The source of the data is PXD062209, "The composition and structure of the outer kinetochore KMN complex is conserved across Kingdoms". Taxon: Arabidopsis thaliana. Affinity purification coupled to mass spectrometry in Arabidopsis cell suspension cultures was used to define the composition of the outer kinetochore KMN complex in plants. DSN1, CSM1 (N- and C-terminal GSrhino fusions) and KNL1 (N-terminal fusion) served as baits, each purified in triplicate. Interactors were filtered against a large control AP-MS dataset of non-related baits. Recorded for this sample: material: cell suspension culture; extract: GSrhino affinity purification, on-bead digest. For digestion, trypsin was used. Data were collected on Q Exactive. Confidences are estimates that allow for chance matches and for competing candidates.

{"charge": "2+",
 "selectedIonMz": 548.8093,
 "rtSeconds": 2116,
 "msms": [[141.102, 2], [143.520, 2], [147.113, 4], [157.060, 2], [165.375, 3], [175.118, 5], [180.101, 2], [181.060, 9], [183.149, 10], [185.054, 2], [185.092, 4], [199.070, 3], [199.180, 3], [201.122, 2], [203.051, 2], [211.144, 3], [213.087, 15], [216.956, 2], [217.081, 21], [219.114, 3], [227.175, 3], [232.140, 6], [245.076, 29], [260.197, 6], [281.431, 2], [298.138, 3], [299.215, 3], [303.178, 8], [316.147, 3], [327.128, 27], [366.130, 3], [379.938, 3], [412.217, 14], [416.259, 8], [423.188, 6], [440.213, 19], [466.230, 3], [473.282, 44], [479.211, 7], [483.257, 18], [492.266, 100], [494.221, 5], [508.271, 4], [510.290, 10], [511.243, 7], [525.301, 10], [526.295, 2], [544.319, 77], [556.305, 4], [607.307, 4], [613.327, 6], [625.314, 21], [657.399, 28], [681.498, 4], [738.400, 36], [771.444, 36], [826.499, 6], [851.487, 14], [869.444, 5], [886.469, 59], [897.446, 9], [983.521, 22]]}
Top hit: LPDNLAGLAGR
Est. probability: 99%
PTMs: none | Formula: C47H81N15O15 | Error: +0.4 ppm | Share of listed intensity explained: 66% | Backbone bonds with an ion: 10 of 10 | Measured neutral mass: 1095.604 Da
Ion assignments:
492.266  y10²⁺
544.319  y6
886.469  y9
473.282  y5
771.444  y8
657.399  y7
327.128  internal-PDN
983.521  y10
440.213  b4
483.257  y10-H2O²⁺
213.087  internal-PD
412.217  a4
183.149  a2
303.178  y3
416.259  y4
423.188  b4-NH3
232.140  y2
175.118  y1
869.444  y9-NH3
185.092  internal-PD-CO
607.307  b6-NH3
211.144  b2
Likely also present: DEIIDSYIK, 2+, precursor 548.28. Ions: y1 147.113, b2 245.076, y2 260.197, y4 510.290, y5 625.314, y6 738.400, y7 851.487